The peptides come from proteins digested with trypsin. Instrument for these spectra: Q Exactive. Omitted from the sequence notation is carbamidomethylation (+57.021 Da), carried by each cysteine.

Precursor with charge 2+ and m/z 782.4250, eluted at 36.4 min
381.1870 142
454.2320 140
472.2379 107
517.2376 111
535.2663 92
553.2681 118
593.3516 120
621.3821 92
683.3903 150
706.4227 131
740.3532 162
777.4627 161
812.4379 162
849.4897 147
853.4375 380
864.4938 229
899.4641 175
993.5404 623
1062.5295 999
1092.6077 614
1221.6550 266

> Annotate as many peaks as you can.
y3 +HPQ: 381.1870
y5 +VL: 593.3516
y6 +L: 706.4227
y7 +A: 777.4627
y8 +S: 864.4938
y9 +E: 993.5404
y10 +V: 1092.6077
y11 +E: 1221.6550
b5: 472.2379
b5-H2O: 454.2320

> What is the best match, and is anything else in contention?
IGTAEVESALVLHPQ
Reliability: 0.99

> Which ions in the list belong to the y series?
y3, y5, y6, y7, y8, y9, y10 and y11.

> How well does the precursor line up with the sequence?
The calculated m/z comes out at 782.4225, for an error of +3.2 ppm.

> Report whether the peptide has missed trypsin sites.
None were missed.

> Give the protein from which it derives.
Acetyl-coenzyme A synthetase, chloroplastic/glyoxysomal (ACS, B9DGD6), residues 623 to 637 (other genes whose proteins hold it: 3).